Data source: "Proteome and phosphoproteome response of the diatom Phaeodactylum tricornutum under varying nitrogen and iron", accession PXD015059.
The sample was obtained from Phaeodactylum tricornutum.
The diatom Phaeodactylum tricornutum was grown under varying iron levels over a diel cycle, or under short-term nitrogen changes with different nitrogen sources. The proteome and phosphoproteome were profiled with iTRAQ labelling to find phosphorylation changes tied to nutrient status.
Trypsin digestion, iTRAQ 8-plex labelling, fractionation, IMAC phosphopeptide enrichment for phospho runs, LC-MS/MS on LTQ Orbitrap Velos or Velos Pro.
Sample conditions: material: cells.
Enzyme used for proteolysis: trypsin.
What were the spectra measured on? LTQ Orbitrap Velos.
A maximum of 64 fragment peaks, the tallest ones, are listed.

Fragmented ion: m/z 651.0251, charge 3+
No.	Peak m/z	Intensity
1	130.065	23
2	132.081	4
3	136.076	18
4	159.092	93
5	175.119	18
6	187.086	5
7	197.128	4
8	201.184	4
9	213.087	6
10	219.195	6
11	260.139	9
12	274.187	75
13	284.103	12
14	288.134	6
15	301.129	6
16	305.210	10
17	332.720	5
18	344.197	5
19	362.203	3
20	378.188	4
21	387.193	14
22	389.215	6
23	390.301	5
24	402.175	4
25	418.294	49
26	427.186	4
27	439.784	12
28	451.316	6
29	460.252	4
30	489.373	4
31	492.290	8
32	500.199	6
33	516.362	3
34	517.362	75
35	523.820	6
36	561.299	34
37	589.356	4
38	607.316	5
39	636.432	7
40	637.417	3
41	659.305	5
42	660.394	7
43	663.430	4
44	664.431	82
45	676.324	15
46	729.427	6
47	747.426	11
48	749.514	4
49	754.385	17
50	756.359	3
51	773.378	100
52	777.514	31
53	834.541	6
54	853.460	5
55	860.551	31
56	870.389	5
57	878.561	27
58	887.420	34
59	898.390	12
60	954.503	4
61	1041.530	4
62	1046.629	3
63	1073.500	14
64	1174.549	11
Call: [iTRAQ8plex]-LVFITWNPDTAN[Deamidated]VR
P(correct): 99%
Elemental formula: C83[13C]7H139N22[15N]O25; Bond coverage: 13 of 13; Source protein: ADF-H domain-containing protein (PTTT1_LOCUS20710, A0A8J9S638); Location: 65-78; Organism: Phaeodactylum tricornutum; Neutral mass: 1950.053 Da; Residues the ladder does not order: none
Explained peaks:
159.092: imm W
175.119: y1
213.087: int PD
260.139: int TW-CO
274.187: y2
288.134: int TW
301.129: int WN
305.210: whole tag
378.188: y7-H2O++
387.193: y7++
389.215: y3
390.301: a1
402.175: int TWN
418.294: b1
460.252: y4
489.373: a2
500.199: int PDTAN[Deamidated]
517.362: b2
561.299: y5
636.432: a3
659.305: y6-NH3
664.431: b3
676.324: y6
756.359: y7-NH3
773.378: y7
777.514: b4
860.551: b5-H2O
870.389: y8-NH3
878.561: b5
887.420: y8
1046.629: b6-H2O
1073.500: y9
1174.549: y10